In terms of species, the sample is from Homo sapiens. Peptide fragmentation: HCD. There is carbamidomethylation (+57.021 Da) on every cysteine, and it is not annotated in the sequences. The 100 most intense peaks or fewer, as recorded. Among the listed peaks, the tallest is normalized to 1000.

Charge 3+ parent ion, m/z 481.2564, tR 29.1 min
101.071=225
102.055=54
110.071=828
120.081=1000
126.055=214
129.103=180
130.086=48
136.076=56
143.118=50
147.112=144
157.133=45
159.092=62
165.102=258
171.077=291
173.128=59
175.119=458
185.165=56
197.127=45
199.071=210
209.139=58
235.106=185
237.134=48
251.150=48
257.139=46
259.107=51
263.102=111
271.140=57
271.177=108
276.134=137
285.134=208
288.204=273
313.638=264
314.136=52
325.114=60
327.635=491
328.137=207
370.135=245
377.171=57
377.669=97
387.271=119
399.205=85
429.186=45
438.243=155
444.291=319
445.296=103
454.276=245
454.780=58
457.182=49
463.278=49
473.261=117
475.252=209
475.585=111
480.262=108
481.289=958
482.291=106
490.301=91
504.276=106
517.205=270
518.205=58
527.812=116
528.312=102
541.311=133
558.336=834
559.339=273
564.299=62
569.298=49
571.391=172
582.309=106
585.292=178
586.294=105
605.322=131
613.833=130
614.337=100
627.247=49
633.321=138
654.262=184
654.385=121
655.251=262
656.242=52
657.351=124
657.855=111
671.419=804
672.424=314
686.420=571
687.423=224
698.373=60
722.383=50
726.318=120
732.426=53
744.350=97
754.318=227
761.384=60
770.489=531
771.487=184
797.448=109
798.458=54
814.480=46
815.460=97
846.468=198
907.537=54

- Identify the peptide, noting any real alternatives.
  1) QSGDFHVINGVLR, 99%

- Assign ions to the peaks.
  120.081  imm(F)
558.336  y5
110.071  imm(H)
671.419  y6
770.489  y7
327.635  b6-H2O^2+
175.119  y1
444.291  y4
672.424  y6 isotope
559.339  y5 isotope
288.204  y2
517.205  b5-H2O
655.251  b6-NH3
370.135  b4-H2O
454.276  y8^2+
754.318  b7-NH3
101.071  a1
199.071  b2-NH3
475.252  precursor-H2O^3+
285.134  int. FH
328.137  b6-H2O^2+ isotope
235.106  int. DF-CO
771.487  y7 isotope
654.262  b6-H2O
541.311  y5-NH3
605.322  y11-NH3^2+
613.833  y11^2+
657.351  y12^2+
387.271  y3
527.812  y9^2+
263.102  int. DF
657.855  y12^2+ isotope
475.585  precursor-H2O^3+ isotope
271.177  y2-NH3
445.296  y4 isotope
528.312  y9^2+ isotope
614.337  y11^2+ isotope
209.139  int. HV-CO
454.780  y8^2+ isotope
518.205  b5-H2O isotope
271.140  int. NGV
377.171  b7-H2O^2+
907.537  y8
457.182  int. GDFH
237.134  int. HV
257.139  int. FH-CO

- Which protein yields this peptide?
  Exportin-2 (CSE1L, P55060), residues 139 to 151.

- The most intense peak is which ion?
  m/z 120.081: imm(F), the immonium ion of phenylalanine.

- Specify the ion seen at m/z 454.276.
  The ion y8^2+ gives the peak at m/z 454.276; it corresponds to the last 8 residues (HVINGVLR), charge 2+.

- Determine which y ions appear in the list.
  y1, y2, y3, y4, y5, y6, y7, y8, y9, y11 and y12.